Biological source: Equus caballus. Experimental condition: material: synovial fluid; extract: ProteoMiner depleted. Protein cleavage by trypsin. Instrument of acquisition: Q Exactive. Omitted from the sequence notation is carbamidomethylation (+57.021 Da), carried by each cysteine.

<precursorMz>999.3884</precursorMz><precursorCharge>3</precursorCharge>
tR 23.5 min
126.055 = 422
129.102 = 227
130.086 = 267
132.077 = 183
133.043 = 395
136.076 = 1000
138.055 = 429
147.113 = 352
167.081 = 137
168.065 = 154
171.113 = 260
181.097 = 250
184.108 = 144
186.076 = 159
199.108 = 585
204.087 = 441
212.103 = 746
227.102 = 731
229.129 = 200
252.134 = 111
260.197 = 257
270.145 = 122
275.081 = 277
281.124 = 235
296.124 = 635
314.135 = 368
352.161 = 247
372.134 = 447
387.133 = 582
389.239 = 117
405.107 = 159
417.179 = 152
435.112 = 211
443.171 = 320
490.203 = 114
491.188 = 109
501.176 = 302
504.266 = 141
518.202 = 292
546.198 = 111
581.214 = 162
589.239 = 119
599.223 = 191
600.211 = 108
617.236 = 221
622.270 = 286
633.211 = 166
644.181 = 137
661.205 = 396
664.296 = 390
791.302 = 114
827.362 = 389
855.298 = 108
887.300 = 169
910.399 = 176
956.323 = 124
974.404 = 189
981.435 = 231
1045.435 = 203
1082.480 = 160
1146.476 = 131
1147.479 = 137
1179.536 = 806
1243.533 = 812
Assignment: SSPNCAPECNCPESYPTAM[Oxidation]YCDELK 99%
PTMs: oxidation on M19 | Calculated mass: 2995.1439 Da | Precursor error: -0.2 ppm | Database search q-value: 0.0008 | Measured neutral mass: 2995.143 Da | Order not fixed by the main ion series: S1-C5, P7-Y15
Peak annotations: y1-H2O 129.10; y1-NH3 130.09; imm C(cam) 133.04; imm Y 136.08; y1 147.11; internal-PTA-H2O 252.13; y2 260.20; internal-PTA 270.15; internal-PES-H2O 296.12; internal-PES 314.14; internal-PNC 372.13; internal-PEC 387.13; y3 389.24; internal-CDE 405.11; internal-PTAM[Oxidation] 417.18; internal-CNC 435.11; internal-PNCA 443.17; internal-PECN 501.18; y4 504.27; a5 518.20; b5 546.20; a6 589.24; b6-H2O 599.22; b6-NH3 600.21; b6 617.24; y10++ 622.27; internal-PECNC 661.21; y5 664.30; y6 827.36; y7-CH4SO 910.40; y7 974.40; y8-CH4SO 981.44; y8 1045.44; y9-CH4SO 1082.48; y9 1146.48; y9 isotope 1147.48; y10-CH4SO 1179.54; y10 1243.53